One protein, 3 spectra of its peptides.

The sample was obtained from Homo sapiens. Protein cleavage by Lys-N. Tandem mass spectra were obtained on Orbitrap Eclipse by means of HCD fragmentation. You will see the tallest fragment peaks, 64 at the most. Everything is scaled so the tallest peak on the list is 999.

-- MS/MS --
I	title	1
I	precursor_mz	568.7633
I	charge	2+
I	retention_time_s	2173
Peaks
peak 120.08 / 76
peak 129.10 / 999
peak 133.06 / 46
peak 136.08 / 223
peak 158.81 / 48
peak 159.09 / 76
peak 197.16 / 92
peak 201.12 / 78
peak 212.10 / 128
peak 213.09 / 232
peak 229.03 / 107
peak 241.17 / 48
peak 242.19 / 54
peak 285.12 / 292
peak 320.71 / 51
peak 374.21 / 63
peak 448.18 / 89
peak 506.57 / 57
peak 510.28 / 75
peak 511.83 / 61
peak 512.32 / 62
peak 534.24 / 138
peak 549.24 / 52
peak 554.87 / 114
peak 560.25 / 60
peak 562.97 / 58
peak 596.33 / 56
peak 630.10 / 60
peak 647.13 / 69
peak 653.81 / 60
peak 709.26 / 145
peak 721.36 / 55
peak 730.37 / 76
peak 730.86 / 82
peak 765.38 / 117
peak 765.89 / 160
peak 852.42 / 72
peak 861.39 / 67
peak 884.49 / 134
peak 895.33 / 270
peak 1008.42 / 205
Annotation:
- 285.12: y2 +HE
- 448.18: y3 +Y
- 709.26: y5 +C[Carbamidomethyl]T
- 895.33: y6 +W
- 1008.42: y7 +L
- 242.19: b2 +KL
- 852.42: b6
- 560.25: p-NH3^2
- 136.08: immonium Y
- 159.09: immonium W
Best hit: KLWC[Carbamidomethyl]TYHE - high, 99%

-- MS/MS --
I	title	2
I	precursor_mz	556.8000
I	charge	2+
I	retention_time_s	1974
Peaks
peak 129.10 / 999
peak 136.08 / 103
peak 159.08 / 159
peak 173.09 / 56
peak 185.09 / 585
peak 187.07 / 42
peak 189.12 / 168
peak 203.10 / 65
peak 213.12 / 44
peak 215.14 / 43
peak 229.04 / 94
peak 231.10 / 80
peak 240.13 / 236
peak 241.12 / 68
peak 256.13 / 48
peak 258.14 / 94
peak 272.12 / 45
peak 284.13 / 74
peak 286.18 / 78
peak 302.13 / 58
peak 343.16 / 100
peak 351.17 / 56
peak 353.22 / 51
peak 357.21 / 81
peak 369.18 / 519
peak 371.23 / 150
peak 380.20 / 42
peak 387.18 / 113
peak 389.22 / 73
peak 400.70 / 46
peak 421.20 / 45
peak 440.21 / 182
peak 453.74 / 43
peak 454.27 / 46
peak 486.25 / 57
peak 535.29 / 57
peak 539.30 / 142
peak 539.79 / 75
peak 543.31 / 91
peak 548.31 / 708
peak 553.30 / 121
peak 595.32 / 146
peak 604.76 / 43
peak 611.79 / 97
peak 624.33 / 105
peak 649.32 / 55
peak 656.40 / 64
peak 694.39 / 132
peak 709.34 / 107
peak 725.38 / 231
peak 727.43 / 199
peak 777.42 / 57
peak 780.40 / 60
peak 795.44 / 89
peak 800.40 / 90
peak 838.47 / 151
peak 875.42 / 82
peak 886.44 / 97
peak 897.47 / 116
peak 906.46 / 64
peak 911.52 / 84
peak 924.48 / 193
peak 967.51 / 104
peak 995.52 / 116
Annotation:
- 189.12: y2 +AV
- 897.47: y9
- 595.32: b6
- 694.39: b7 +V
- 795.44: b8 +T
- 924.48: b9 +E
- 995.52: b10 +A
- 777.42: b8-H2O
- 389.22: b8-H2O^2
- 906.46: b9-H2O
- 453.74: b9-H2O^2
- 967.51: a10
Best hit: KSPPGQVTEAV - high, 99%

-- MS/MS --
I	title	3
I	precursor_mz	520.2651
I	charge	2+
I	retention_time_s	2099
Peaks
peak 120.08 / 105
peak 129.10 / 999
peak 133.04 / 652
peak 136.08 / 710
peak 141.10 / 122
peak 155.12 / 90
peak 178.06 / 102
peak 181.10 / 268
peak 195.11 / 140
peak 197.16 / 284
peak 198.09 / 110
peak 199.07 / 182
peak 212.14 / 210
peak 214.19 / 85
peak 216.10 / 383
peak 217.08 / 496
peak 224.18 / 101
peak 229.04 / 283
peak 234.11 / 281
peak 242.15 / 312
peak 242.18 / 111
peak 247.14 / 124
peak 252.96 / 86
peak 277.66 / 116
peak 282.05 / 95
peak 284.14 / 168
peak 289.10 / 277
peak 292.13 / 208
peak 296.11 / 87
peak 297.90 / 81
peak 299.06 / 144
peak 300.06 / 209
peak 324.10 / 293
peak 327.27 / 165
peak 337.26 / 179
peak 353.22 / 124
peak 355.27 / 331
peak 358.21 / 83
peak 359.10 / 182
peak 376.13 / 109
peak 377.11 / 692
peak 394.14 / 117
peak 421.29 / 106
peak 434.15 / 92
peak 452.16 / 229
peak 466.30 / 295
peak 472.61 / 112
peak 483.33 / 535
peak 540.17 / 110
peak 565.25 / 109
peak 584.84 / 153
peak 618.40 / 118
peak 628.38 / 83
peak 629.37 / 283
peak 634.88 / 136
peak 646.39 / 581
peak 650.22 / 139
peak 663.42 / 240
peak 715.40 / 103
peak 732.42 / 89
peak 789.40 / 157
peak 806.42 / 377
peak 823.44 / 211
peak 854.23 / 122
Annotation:
- 234.11: y2 +QS
- 394.14: y3 +C[Carbamidomethyl]
- 355.27: b3 +KLI
- 483.33: b4 +Q
- 646.39: b5 +Y
- 806.42: b6 +C[Carbamidomethyl]
- 216.10: y2-H2O
- 217.08: y2-NH3
- 376.13: y3-H2O
- 377.11: y3-NH3
- 540.17: y4-NH3
- 224.18: b2-H2O
- 337.26: b3-H2O
- 466.30: b4-NH3
- 628.38: b5-H2O
- 629.37: b5-NH3
- 789.40: b6-NH3
- 214.19: a2
- 327.27: a3
- 618.40: a5
- 242.15: internal-IQ
- 289.10: internal-C[Carbamidomethyl]Q
- 292.13: internal-QY
- 296.11: internal-YC[Carbamidomethyl]-CO
- 324.10: internal-YC[Carbamidomethyl]
- 452.16: internal-QYC[Carbamidomethyl]
- 133.04: immonium C(cam)
- 136.08: immonium Y
Best hit: KLIQYC[Carbamidomethyl]QS - high, 99%

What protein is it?
Aldo-keto reductase family 1 member B1 (AKR1B1, P15121).

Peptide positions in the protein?
KSPPGQVTEAV (22-32), KLWCTYHE (78-85), KLIQYCQS (195-202).

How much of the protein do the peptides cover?
9% of the protein: 27 of 316 residues.